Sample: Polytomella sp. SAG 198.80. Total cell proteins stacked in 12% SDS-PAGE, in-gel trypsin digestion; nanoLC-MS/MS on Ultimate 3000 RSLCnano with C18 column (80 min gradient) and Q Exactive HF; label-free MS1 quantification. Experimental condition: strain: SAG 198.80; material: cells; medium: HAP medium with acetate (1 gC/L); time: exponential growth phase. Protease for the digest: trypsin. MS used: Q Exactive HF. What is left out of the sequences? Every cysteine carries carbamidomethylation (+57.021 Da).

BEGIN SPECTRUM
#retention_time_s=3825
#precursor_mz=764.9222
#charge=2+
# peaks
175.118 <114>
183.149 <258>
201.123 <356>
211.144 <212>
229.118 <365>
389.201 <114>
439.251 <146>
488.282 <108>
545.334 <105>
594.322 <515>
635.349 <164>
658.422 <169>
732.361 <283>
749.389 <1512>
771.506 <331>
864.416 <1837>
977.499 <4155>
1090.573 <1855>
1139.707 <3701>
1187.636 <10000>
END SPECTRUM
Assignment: DLIPLLDNFELAR, 0.99
PTMs: none | Chemical formula: C70H113N17O21 | Calculated monoisotopic mass: 1527.8297 Da | Intensity explained: 83% | Cleavages seen: 9 of 12 | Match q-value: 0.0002
Annotated peaks:
- y1+, 175.118
- y4+, 488.282
- y5+, 635.349
- y6+, 749.389
- y7+, 864.416
- y8+, 977.499
- y9+, 1090.573
- y10+, 1187.636
- y10++, 594.322
- b2+, 229.118
- b4+, 439.251
- y6-NH3+, 732.361
- a2+, 201.123
- IP-CO internal, 183.149
- IP internal, 211.144